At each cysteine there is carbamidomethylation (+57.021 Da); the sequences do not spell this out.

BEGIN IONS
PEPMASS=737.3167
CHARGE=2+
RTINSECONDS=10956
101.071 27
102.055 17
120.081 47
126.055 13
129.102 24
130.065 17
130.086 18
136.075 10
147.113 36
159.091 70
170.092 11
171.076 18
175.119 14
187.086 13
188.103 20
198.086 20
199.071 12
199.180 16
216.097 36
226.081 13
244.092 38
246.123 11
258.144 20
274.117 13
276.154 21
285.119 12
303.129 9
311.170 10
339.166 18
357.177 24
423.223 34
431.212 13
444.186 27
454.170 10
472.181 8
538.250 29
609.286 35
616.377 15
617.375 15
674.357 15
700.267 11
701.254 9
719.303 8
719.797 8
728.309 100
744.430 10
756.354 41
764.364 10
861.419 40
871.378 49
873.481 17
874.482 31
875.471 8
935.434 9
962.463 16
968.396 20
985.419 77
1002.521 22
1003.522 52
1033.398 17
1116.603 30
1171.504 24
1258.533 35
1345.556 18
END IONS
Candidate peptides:
#1 QSSWNDFADFEK (confidence 0.99)
Calculated monoisotopic mass: 1472.6208 Da; Bond coverage: 11 of 11; Protein match: Polyunsaturated fatty acid 5-lipoxygenase (ALOX5, P09917); Location: 199-210; Measured neutral mass: 1472.619 Da
Ion assignments:
101.071	a1
102.055	Imm-E
120.081	Imm-F
129.102	y1-H2O
130.086	y1-NH3
147.113	y1
159.091	Imm-W
188.103	a2
198.086	b2-H2O
199.071	b2-NH3
216.097	b2
246.123	internal-SW-CO
258.144	y2-H2O
274.117	internal-SW
276.154	y2
285.119	b3-H2O
303.129	b3
423.223	y3
472.181	b4-NH3
538.250	y4
609.286	y5
700.267	b6-H2O
701.254	b6-NH3
728.309	p-H2O(2+)
756.354	y6
871.378	y7
968.396	y8-NH3
985.419	y8
1033.398	b9-H2O
1171.504	y9
1258.533	y10
1345.556	y11

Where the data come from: Species of origin: Homo sapiens. Recorded for this sample: fraction: 01. MS2 fragmentation method: HCD.